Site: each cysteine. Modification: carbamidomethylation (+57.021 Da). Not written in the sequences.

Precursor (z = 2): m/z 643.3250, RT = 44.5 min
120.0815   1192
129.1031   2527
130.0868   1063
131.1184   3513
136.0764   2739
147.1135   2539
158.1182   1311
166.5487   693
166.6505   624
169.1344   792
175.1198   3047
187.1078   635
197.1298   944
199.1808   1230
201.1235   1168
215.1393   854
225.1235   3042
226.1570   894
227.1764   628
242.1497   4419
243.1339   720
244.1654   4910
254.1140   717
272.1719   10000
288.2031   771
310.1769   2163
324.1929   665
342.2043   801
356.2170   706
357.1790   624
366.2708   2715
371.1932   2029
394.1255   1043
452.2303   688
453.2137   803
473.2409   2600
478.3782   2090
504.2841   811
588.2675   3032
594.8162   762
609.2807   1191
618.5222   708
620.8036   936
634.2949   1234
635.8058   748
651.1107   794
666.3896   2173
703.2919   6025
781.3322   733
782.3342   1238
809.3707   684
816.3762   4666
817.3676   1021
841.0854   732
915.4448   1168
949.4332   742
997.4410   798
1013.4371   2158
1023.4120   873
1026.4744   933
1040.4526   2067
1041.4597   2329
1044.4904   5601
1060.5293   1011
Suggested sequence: LQEVLN[Deamidated]DYYK
P(correct): 99%
Matched intensity: 42%; Bonds covered: 8 of 9; Protein match: Protein LTV1 homolog (LTV1, Q96GA3); Position in protein: 294-303; Species: Homo sapiens; Precursor neutral mass: 1284.635 Da; Order taken from the database: L1-Q2
Fragment ions: 129.1031 is y1-H2O | 130.0868 is y1-NH3 | 136.0764 is imm. Y | 147.1135 is y1 | 225.1235 is b2-NH3 | 242.1497 is b2 | 310.1769 is y2 | 324.1929 is int. EVL-H2O | 342.2043 is int. EVL | 357.1790 is int. QEV | 371.1932 is b3 | 394.1255 is int. N[Deamidated]DY | 473.2409 is y3 | 588.2675 is y4 | 703.2919 is y5 | 816.3762 is y6 | 915.4448 is y7 | 1026.4744 is y8-H2O | 1044.4904 is y8

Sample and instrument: The sample analysed here came from Homo sapiens. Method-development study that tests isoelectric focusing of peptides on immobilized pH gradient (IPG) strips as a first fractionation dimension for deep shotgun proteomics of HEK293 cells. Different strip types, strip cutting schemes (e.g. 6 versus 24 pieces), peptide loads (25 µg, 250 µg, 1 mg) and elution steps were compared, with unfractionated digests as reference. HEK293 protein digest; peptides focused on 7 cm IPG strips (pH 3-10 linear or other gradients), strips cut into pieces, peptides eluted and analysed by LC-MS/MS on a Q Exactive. Experimental condition: run type: fraction series; strain: HEK293; material: cells; dose: 25 µg peptide; fraction: 01. Proteins were cut into peptides with trypsin. The technique used to fragment the peptides was HCD.